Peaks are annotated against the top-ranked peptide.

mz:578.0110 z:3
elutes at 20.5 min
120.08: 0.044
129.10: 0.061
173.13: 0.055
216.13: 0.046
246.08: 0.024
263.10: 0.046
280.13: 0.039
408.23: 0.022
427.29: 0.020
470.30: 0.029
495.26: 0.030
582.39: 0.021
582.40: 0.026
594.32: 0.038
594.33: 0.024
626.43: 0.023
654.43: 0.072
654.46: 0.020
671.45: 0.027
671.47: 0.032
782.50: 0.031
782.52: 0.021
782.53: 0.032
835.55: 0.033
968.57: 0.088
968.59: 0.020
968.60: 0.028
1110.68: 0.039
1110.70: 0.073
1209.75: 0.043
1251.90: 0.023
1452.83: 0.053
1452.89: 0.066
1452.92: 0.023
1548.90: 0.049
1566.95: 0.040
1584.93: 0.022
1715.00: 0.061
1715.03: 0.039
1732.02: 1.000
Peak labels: 280.13 [y2 +NF], 408.23 [y3 +K], 495.26 [y4 +S], 594.32 [y5 +V], 470.30 [b4], 654.43 [b6 +LA], 782.53 [b7 +K], 427.29 [b8^2+ +A], 968.59 [b9 +D], 1452.89 [b14], 1566.95 [b15 +N], 263.10 [y2-17], 835.55 [b8-18], 1548.90 [b15-18], 173.13 [a2], 626.43 [a6], 1732.02 [precursor], 120.08 [imm(F)]
Best candidate: SILRLAKADGIVSKNF, probability 99%
Chemical formula: C78H134N22O22
Theoretical neutral mass: 1731.0043 Da
Precursor mass error: +4.0 ppm
Share of listed intensity explained: 67%
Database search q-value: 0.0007
Protein match: Small ribosomal subunit protein eS21 (RPS21, P63220)
Measured neutral mass: 1731.011 Da

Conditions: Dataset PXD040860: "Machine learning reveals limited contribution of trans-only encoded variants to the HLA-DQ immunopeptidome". Sample from Homo sapiens. Sample details: run type: fraction series; strain: IHW09013; material: HLA-homozygous B lymphoblastoid cells; medium: RPMI with 15% fetal bovine serum and sodium pyruvate; extract: HLA-DQ-bound peptides (SPVL3 antibody affinity eluate); fraction: RP-HPLC fraction 27. No protease digestion was performed before the peptides were measured. Instrument of acquisition: TripleTOF 5600.